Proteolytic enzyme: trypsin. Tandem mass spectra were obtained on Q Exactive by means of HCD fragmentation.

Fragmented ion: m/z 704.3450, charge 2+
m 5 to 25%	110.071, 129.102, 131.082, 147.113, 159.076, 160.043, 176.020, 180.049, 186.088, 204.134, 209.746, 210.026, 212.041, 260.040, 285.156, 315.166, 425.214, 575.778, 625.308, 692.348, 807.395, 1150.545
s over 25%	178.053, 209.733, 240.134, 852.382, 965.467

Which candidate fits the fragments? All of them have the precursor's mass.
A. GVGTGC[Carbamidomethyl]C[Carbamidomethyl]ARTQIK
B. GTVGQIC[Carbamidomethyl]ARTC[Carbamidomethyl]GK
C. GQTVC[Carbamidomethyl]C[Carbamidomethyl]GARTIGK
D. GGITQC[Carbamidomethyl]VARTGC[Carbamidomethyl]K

Option B. Tally of matched b and y ions: 2 for A, 10 for B, 3 for C and 2 for D.

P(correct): 0.99
Peak identities:
y1-H2O: 129.102
a2: 131.082
y1: 147.113
b2: 159.076
int(GQ): 186.088
y2: 204.134
b3-H2O: 240.134
int(VGQ): 285.156
b4: 315.166
b5-H2O: 425.214
y10^2: 575.778
y11^2: 625.308
y6: 692.348
y7: 852.382
y8: 965.467
y10: 1150.545